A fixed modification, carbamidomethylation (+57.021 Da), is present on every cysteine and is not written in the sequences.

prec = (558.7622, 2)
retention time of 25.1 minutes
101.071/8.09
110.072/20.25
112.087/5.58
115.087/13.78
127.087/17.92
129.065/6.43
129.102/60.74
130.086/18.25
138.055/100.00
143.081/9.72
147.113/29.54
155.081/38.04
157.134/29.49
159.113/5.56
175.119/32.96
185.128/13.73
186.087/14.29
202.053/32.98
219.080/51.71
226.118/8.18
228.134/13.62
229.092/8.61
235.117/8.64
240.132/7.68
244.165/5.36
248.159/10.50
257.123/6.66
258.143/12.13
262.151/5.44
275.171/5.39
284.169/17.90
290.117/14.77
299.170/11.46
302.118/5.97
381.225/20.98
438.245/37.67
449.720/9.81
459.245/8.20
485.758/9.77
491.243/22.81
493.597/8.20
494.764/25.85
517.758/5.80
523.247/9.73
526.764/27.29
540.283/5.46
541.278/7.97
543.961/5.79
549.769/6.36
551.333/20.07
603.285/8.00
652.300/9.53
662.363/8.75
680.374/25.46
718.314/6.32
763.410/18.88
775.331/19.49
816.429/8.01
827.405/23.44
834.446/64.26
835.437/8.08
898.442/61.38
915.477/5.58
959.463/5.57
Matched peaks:
  147.11 y1 +K
  284.17 y2 +H
  381.23 y3 +P
  438.25 y4 +G
  551.33 y5 +L
  680.37 y6 +E
  827.41 y7 +M[Oxidation]
  898.44 y8 +A
  449.72 y8^2+
  523.25 y9^2+ +M[Oxidation]
  219.08 b2 +AM[Oxidation]
  290.12 b3 +A
  129.10 y1-H2O
  130.09 y1-NH3
  662.36 y6-H2O
  763.41 y7-CH4SO
  834.45 y8-CH4SO
  491.24 y9-CH4SO^2+
  155.08 b2-CH4SO
  226.12 b3-CH4SO
  526.76 precursor-CH4SO^2+
  110.07 immonium H
Interpretation: AM[Oxidation]AM[Oxidation]ELGPHK
Estimated probability: 0.99
Molecular formula: C46H77N13O15S2
Precursor error: -0.5 ppm
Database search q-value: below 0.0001
Protein's organism: Mus musculus
Observed mass: 1115.510 Da
Order taken from the database: none

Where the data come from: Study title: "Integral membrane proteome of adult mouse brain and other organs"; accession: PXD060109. The origin of the sample is Mus musculus. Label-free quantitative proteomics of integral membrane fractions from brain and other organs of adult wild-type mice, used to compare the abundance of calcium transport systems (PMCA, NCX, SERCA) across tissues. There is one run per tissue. Sample conditions: genotype: wild type; material: lung; extract: integral membrane fraction (carbonate-extracted); time: adult. The protease here was trypsin.